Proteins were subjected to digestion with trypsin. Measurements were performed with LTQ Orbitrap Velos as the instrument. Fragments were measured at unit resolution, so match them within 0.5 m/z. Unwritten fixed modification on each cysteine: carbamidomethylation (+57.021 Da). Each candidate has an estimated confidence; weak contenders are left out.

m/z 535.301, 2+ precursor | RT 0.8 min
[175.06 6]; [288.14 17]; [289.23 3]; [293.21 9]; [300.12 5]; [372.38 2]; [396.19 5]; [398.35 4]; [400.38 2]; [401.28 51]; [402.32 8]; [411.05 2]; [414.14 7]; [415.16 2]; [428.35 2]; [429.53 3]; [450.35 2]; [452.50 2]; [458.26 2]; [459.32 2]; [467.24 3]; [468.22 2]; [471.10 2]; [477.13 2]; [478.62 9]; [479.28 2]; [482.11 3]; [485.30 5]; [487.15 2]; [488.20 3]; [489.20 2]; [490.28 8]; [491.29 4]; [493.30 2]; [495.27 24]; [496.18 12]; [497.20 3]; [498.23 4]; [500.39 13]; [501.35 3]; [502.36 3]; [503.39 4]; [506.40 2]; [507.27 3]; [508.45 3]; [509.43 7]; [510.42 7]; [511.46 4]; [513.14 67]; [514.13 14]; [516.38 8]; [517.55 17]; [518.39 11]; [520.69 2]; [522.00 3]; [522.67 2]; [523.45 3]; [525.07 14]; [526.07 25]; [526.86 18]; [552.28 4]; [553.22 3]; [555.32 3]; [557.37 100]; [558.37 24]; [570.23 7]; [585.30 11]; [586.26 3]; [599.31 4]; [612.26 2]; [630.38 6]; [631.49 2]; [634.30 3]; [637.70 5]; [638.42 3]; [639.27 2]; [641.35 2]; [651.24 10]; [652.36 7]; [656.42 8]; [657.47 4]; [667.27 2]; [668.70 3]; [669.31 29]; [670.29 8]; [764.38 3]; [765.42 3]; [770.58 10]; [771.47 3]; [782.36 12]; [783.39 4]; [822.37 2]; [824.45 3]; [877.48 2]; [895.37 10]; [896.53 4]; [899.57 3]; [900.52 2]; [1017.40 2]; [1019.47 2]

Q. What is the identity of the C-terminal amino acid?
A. Residue: arginine (R).

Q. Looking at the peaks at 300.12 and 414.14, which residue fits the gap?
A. The peaks are 114.02 apart, matching asparagine (N) with residue mass 114.04.

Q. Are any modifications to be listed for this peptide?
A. Yes. To be listed: acetylation on the N-terminus.

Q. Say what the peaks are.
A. 175.06 y1 | 288.14 y2 | 300.12 b3 | 396.19 b4-H2O | 401.28 y3 | 402.32 y3 isotope | 414.14 b4 | 415.16 b4 isotope | 478.62 y9^2+ | 495.27 b5-H2O | 500.39 y4 | 501.35 y4 isotope | 513.14 b5 | 514.13 b5 isotope | 552.28 b6-H2O | 557.37 y5 | 558.37 y5 isotope | 570.23 b6 | 651.24 b7-H2O | 656.42 y6 | 657.47 y6 isotope | 669.31 b7 | 670.29 b7 isotope | 764.38 b8-H2O | 770.58 y7 | 771.47 y7 isotope | 782.36 b8 | 783.39 b8 isotope | 877.48 b9-H2O | 895.37 b9 | 896.53 b9 isotope | 899.57 y8 | 900.52 y8 isotope

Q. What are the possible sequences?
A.
  [+42.0106]-AGENVGVLLR (0.99)

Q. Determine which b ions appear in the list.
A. b3, b4, b5, b6, b7, b8 and b9.